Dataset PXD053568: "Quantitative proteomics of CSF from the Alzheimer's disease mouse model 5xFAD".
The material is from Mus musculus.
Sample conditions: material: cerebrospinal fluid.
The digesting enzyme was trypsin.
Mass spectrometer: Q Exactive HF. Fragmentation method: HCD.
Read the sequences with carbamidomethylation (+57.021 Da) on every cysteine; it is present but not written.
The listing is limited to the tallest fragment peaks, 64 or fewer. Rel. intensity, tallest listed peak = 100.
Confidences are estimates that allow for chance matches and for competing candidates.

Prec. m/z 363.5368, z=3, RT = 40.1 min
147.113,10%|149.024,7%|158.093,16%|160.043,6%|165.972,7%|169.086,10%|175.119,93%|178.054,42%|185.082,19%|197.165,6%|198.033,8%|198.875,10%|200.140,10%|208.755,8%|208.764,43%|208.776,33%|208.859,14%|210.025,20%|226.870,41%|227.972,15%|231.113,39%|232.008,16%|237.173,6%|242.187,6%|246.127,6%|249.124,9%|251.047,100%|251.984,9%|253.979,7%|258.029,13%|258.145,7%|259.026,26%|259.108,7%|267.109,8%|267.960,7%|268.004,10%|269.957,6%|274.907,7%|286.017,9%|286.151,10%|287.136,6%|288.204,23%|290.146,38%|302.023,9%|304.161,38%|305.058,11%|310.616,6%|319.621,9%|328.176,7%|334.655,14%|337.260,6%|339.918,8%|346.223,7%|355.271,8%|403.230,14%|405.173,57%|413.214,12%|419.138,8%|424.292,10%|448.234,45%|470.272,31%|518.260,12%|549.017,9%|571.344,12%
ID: KLISELDDR
Est. probability: 99%
Other possibilities: -
Error: +1.1 ppm
Cleavages seen: 6 of 8
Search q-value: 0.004
From protein: Serine protease inhibitor A3M (Serpina3m, Q03734)
Protein positions: 192-200
Taxon: Mus musculus
Stretches of unproven order: K1-L2, S4-E5
Assigned peaks:
158.093,y1-NH3
175.119,y1
242.187,b2
290.146,y2
337.260,b3-H2O
355.271,b3
405.173,y3
424.292,b4-H2O
518.260,y4
571.344,b5